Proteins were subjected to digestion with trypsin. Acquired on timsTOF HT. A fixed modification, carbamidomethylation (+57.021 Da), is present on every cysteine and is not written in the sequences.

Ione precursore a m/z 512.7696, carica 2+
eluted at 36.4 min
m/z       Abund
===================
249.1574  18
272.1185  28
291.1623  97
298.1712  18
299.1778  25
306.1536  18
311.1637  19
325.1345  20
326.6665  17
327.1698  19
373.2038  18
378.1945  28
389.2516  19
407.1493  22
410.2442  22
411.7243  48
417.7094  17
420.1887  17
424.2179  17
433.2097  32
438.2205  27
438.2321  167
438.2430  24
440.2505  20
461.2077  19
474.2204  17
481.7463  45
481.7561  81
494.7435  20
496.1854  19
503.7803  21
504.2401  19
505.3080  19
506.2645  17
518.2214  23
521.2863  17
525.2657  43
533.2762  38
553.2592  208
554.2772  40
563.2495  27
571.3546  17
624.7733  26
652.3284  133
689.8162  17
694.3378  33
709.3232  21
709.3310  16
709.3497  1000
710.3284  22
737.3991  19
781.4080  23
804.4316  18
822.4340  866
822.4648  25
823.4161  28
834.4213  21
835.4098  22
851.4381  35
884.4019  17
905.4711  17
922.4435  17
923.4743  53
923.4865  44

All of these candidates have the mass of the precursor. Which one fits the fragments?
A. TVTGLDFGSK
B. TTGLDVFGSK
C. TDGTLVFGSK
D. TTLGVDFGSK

Answer: D
b and y ion matches: 4 for A, 8 for B, 3 for C and 10 for D.

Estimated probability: 99%
Fragment ions: 709.3497: y7; 822.4340: y8; 553.2592: y5; 438.2321: y4; 652.3284: y6; 291.1623: y3; 411.7243: y8++; 923.4865: y9; 298.1712: b3-H2O; 373.2038: b4; 804.4316: y8-H2O; 905.4711: y9-H2O; 326.6665: y6++